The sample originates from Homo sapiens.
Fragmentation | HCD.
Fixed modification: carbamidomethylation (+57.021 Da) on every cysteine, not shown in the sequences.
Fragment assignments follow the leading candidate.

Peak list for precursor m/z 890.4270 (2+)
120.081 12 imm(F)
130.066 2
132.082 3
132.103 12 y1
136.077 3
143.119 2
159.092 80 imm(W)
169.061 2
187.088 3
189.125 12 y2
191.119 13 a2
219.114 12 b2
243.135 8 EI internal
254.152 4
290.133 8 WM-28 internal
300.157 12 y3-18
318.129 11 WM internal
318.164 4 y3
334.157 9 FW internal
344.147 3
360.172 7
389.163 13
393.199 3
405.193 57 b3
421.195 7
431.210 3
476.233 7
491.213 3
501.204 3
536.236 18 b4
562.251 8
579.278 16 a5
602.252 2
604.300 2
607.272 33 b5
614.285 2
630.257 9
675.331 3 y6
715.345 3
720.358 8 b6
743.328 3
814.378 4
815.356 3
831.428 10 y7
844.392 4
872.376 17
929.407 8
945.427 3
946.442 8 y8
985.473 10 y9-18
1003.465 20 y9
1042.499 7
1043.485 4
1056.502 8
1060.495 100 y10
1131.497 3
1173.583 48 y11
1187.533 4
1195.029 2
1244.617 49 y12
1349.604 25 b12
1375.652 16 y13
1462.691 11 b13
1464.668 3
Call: AFWMAIGGDRDEIEGL
Chance of being right: 0.99
Modifications: none
Molecular formula: C79H118N20O25S
Explained intensity: 79%
Bonds covered: 13 of 15
Protein match: Alpha- and gamma-adaptin-binding protein p34 (AAGAB, Q6PD74)
Organism: Homo sapiens
Precursor neutral mass: 1778.839 Da
Order not shown by the fragments: A1-F2, D11-E12